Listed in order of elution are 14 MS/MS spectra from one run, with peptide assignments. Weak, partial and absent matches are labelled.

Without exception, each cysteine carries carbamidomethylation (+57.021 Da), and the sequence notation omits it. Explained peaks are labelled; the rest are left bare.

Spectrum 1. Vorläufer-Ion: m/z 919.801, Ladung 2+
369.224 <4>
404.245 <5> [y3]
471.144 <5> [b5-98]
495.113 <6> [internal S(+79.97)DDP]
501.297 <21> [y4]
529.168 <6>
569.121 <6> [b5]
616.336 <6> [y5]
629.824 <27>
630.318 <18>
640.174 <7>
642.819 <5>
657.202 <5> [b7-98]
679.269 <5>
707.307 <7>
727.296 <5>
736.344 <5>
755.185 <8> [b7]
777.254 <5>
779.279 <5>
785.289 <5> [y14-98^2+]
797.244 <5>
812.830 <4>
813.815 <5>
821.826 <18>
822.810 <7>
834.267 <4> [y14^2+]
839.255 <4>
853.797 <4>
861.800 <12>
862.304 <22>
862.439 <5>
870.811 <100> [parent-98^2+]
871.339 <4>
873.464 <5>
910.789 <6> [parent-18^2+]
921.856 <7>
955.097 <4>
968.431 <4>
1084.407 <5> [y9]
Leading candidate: GNDS(+79.97)DGEGES(+79.97)DDPEKK
Confidence: high, 90%
Molecular formula: C64H101N19O40P2
Protein match: Vacuolar protein sorting-associated protein 4B (VPS4B, O75351)
Precursor neutral mass: 1837.587 Da

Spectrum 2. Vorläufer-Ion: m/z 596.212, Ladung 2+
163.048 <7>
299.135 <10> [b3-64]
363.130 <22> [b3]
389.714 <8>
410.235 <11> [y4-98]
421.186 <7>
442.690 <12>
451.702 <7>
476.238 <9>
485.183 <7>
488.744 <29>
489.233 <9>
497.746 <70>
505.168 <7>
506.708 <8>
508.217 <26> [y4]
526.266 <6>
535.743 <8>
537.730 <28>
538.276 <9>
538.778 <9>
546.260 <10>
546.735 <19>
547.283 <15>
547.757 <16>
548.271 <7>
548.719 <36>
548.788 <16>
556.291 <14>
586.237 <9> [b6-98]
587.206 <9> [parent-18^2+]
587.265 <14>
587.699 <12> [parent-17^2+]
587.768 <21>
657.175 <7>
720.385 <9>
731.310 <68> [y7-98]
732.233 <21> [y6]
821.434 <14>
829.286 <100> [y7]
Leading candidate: M(+15.99)SQPGS(+79.97)PS(+79.97)PK
Confidence: high, 90%
Molecular formula: C42H72N12O22P2S
Protein match: Chromodomain-helicase-DNA-binding protein 4 (CHD4, Q14839)
Precursor neutral mass: 1190.409 Da

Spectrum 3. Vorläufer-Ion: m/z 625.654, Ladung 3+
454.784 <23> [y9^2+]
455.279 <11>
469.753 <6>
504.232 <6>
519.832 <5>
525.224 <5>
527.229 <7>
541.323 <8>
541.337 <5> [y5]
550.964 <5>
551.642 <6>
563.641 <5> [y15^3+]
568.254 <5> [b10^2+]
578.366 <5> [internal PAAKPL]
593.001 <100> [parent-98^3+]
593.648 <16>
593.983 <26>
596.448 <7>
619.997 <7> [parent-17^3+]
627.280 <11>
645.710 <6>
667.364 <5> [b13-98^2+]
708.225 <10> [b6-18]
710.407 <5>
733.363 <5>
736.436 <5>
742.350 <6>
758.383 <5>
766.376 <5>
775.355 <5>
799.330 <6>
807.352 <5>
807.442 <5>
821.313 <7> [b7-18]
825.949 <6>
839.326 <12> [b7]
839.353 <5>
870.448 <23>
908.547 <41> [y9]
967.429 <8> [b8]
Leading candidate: ADS(+79.97)RESLKPAAKPLPSK
Confidence: moderate, 70%
Next best: ADSRES(+79.97)LKPAAKPLPSK, very low, 20%
Protein match: Microtubule-associated protein 1B (MAP1B, P46821)
Precursor neutral mass: 1873.940 Da

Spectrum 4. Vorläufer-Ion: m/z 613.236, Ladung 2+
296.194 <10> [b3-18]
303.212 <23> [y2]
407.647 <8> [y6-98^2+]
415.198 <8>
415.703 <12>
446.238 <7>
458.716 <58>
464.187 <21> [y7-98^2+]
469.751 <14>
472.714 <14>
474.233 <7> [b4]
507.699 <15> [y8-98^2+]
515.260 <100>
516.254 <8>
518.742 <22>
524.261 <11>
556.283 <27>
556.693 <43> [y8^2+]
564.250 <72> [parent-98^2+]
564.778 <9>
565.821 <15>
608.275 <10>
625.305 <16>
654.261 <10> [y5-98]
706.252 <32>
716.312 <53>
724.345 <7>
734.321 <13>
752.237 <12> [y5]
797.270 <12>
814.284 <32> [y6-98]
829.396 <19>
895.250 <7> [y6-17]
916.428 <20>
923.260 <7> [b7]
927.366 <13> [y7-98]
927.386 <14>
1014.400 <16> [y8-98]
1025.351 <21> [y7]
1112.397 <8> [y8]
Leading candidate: ISICS(+79.97)S(+79.97)DKR
Confidence: very high, 99%
Molecular formula: C42H78N14O22P2S
Protein match: Histone deacetylase 1 (HDAC1, Q13547)
Precursor neutral mass: 1224.457 Da

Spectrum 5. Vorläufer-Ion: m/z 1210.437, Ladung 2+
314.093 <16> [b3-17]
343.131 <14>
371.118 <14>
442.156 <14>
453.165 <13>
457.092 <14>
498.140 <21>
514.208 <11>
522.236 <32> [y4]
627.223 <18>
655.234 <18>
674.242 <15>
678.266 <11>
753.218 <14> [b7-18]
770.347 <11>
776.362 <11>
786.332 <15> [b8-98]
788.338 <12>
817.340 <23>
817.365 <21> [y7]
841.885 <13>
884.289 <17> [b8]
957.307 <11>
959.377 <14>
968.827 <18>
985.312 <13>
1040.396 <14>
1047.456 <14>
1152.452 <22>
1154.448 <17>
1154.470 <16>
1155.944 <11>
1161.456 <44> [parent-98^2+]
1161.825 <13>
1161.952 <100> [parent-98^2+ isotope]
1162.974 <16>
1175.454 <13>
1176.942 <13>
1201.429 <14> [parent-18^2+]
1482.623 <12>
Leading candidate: NESS(+79.97)DSALGDSESEDTGHDMTR
Confidence: very low, 15%
Next best: NESSDSALGDSES(+79.97)EDTGHDMTR, very low, 10%; NESSDS(+79.97)ALGDSESEDTGHDMTR, very low, 10%; NES(+79.97)SDSALGDSESEDTGHDMTR, very low, 10%
Precursor neutral mass: 2418.859 Da

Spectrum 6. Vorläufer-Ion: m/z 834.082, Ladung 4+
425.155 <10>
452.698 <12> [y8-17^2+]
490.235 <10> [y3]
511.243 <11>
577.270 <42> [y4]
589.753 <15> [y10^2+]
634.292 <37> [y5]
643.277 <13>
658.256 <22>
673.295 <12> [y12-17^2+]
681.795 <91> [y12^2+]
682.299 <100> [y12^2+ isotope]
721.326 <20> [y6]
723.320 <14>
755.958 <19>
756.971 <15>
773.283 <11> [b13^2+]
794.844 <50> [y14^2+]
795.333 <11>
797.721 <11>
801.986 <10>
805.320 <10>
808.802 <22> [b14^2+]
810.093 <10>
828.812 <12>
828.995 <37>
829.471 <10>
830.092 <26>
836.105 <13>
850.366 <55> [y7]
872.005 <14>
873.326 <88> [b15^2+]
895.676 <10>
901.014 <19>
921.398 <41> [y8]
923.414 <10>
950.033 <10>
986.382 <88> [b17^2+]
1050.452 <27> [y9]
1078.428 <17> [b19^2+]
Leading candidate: RCPAPGDTQHS(+79.97)EEAEPEPSQEAESGSWER
Confidence: low, 55%
Next best: RCPAPGDT(+79.97)QHSEEAEPEPSQEAESGSWER, very low, 35%
Protein match: Mucin-5AC (MUC5AC, P98088)
Precursor neutral mass: 3332.299 Da

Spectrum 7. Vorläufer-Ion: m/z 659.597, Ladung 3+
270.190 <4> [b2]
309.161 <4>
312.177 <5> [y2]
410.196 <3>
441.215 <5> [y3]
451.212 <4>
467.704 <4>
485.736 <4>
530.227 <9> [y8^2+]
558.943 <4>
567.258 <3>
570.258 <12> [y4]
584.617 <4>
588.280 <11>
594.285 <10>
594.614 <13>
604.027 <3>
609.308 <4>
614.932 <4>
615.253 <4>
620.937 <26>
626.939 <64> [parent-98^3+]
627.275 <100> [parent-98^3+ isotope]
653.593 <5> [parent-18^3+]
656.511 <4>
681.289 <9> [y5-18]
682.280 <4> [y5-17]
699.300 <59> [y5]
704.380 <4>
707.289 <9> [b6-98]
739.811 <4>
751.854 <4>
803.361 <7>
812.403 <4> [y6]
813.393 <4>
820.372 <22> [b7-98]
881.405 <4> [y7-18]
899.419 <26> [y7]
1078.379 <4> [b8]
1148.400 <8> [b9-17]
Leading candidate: RLS(+79.97)NSS(+79.97)LCSIEEEHR
Confidence: low, 40%
Next best: RLSNS(+79.97)S(+79.97)LCSIEEEHR, very low, 30%; RLS(+79.97)NS(+79.97)SLCSIEEEHR, very low, 30%
Protein match: Ral GTPase-activating protein subunit alpha-2 (RALGAPA2, Q2PPJ7)
Precursor neutral mass: 1975.769 Da

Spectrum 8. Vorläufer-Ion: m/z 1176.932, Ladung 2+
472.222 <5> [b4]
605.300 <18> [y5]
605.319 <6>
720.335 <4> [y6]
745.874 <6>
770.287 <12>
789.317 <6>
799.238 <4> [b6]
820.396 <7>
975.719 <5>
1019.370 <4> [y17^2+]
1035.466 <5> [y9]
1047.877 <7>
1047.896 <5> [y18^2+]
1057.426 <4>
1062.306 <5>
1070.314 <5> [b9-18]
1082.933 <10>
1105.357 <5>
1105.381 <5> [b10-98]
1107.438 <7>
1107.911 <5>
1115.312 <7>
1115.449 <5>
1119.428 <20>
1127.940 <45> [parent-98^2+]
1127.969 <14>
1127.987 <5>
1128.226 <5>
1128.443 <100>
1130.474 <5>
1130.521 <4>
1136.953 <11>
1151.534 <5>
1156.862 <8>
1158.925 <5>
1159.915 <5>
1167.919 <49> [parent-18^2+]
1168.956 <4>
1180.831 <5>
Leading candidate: EEGRCS(+79.97)SSDDDTDVDMEGLR
Confidence: low, 50%
Next best: EEGRCSS(+79.97)SDDDTDVDMEGLR, very low, 20%; EEGRCSSS(+79.97)DDDTDVDMEGLR, very low, 15%
Protein match: Pre-B-cell leukemia transcription factor-interacting protein 1 (PBXIP1, Q96AQ6)
Precursor neutral mass: 2351.849 Da

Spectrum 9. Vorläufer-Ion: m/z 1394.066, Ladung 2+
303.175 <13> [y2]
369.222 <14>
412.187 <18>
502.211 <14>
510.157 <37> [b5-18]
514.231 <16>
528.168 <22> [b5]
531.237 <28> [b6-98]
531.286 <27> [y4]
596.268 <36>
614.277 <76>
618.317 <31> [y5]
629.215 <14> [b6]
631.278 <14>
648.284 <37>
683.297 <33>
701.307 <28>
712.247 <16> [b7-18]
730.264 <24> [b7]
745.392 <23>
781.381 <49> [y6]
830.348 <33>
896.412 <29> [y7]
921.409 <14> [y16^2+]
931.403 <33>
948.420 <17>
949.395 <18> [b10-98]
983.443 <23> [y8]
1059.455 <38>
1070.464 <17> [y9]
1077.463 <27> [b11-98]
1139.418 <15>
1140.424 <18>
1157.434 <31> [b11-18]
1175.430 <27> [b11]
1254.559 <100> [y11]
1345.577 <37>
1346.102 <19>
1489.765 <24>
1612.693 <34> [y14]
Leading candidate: SSS(+79.97)SVTTSETQPCTPSSSDYSDLQR
Confidence: very low, 35%
Next best: SS(+79.97)SSVTTSETQPCTPSSSDYSDLQR, very low, 30%; S(+79.97)SSSVTTSETQPCTPSSSDYSDLQR, very low, 20%; SSSS(+79.97)VTTSETQPCTPSSSDYSDLQR, very low, 10%
Protein match: Vasodilator-stimulated phosphoprotein (VASP, P50552)
Precursor neutral mass: 2786.117 Da

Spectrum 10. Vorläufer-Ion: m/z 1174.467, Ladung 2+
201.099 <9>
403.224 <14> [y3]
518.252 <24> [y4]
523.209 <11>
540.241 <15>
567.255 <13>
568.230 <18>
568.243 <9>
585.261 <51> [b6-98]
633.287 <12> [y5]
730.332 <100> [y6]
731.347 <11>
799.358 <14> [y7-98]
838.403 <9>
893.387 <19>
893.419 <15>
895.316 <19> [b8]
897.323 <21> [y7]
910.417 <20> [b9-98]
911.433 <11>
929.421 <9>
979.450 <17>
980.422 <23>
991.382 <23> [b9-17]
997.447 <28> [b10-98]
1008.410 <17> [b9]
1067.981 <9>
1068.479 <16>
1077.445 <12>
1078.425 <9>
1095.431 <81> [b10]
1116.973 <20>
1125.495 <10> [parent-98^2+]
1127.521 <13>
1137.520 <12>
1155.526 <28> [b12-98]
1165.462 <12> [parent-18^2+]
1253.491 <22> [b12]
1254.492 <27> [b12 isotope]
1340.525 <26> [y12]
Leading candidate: S(+79.97)LSNSNPDISGTPTS(+79.97)PDDEVR
Confidence: low, 40%
Next best: SLSNS(+79.97)NPDISGTPTS(+79.97)PDDEVR, very low, 35%; SLS(+79.97)NSNPDISGTPTS(+79.97)PDDEVR, very low, 20%
Protein match: Dedicator of cytokinesis protein 7 (DOCK7, Q96N67)
Precursor neutral mass: 2346.919 Da

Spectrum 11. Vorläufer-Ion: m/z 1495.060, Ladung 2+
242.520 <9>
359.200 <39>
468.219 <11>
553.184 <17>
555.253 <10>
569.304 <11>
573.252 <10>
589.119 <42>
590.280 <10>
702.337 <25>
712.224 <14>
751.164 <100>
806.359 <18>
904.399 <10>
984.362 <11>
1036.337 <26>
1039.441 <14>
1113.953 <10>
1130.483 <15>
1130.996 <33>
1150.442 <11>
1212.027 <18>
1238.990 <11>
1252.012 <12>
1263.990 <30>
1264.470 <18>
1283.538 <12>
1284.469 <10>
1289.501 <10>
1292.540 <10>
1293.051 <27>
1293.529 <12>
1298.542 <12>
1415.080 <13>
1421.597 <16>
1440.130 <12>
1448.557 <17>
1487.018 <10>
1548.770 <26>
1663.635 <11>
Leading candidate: unknown
Precursor neutral mass: 2988.105 Da

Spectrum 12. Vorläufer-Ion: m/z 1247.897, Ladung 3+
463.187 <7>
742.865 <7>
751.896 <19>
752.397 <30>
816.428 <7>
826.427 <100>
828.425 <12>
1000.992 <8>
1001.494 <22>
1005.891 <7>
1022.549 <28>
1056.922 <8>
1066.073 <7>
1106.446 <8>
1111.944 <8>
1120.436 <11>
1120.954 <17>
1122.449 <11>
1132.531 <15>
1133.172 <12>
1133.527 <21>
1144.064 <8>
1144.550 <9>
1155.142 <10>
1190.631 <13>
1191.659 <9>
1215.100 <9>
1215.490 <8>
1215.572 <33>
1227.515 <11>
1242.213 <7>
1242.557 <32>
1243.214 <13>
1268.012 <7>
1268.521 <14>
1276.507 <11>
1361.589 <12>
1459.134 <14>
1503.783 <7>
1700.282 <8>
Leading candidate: unassigned
Precursor neutral mass: 3740.669 Da

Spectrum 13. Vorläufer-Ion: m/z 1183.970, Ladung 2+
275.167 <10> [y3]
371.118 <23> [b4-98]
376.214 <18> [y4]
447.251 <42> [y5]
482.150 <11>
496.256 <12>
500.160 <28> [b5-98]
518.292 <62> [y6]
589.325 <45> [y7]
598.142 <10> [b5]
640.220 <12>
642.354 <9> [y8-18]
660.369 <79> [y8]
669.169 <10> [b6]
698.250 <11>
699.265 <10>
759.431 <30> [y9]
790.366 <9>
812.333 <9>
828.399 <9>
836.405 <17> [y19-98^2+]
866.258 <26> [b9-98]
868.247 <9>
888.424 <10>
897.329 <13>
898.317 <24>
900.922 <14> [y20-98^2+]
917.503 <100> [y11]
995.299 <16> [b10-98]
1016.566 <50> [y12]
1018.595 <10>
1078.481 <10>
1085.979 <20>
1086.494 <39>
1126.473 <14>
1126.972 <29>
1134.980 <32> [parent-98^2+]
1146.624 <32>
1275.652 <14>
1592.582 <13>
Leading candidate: GDS(+79.97)EEAS(+79.97)GAEEEVGTVAAAATAGK
Confidence: very high, 99%
Molecular formula: C88H145N25O47P2
Protein match: Sal-like protein 2 (SALL2, Q9Y467)
Precursor neutral mass: 2365.925 Da

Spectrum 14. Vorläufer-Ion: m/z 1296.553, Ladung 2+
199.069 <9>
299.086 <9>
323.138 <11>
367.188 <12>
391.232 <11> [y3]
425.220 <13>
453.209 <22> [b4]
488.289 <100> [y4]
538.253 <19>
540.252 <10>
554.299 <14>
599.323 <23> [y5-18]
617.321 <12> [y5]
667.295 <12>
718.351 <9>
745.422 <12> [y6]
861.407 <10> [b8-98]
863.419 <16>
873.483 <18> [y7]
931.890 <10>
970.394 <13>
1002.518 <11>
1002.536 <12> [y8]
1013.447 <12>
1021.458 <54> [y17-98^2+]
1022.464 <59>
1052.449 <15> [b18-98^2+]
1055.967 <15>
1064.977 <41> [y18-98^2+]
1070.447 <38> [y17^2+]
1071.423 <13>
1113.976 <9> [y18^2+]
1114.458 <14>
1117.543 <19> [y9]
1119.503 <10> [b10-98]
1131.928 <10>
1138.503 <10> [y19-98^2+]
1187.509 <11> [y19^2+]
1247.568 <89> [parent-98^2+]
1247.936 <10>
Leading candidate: FAFSPLS(+79.97)EEEEEDEQKEPMLK
Confidence: very high, 98%
Molecular formula: C110H167N24O44PS
Protein match: Transmembrane protein 87A (TMEM87A, Q8NBN3)
Precursor neutral mass: 2591.091 Da

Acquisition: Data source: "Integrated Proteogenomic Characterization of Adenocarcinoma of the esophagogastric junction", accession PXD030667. The sample material stems from Homo sapiens. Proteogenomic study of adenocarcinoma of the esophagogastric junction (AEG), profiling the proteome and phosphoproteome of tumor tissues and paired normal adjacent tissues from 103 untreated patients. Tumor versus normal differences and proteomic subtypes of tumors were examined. Proteolytic enzyme: trypsin. The instrument in this experiment was autoflex.